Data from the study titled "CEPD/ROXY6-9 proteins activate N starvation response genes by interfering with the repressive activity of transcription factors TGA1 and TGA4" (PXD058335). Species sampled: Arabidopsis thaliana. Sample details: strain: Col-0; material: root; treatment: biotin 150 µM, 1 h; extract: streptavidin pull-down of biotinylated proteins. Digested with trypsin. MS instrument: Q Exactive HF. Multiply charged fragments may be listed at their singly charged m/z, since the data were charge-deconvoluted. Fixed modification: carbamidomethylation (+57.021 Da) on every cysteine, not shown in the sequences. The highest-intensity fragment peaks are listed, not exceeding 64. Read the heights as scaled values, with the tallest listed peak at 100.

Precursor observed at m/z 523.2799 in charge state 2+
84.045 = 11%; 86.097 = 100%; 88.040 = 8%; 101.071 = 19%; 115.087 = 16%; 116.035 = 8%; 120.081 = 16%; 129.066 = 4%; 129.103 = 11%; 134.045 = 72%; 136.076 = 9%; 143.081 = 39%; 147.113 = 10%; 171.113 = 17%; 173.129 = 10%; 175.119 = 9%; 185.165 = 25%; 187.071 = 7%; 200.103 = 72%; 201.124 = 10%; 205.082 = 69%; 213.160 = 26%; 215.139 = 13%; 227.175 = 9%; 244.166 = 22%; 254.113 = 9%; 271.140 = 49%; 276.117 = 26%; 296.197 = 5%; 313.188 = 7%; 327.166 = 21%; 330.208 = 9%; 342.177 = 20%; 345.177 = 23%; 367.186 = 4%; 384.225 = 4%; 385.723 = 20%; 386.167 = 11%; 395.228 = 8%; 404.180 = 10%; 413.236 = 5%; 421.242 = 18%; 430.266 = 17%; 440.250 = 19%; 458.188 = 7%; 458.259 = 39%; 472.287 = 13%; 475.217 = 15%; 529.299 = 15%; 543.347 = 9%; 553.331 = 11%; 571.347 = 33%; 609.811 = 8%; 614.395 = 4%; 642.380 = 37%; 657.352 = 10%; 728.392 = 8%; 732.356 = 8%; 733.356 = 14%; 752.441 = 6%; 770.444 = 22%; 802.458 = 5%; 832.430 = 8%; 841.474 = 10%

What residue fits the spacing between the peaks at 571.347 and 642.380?
The distance between the peaks is 71.033, which fits the residue mass of alanine (A), 71.037.

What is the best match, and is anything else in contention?
IGSSLIAQAAD
Match confidence: 99%

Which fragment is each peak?
84.045 → imm Q-NH3
86.097 → imm L/I
88.040 → imm D
101.071 → imm Q
115.087 → internal AA-CO
116.035 → y1-H2O
134.045 → y1
143.081 → internal AA
171.113 → b2
173.129 → internal SL-CO
187.071 → y2-H2O
200.103 → internal AQ
201.124 → internal SL
205.082 → y2
227.175 → internal LI
271.140 → internal AQA
276.117 → y3
313.188 → internal IAQ
327.166 → b4-H2O
342.177 → internal AQAA
345.177 → b4
384.225 → internal IAQA
386.167 → y4-H2O
404.180 → y4
430.266 → a5
440.250 → b5-H2O
458.188 → y5-NH3
458.259 → b5
475.217 → y5
543.347 → a6
553.331 → b6-H2O
571.347 → b6
642.380 → b7
752.441 → b8-H2O
770.444 → b8
841.474 → b9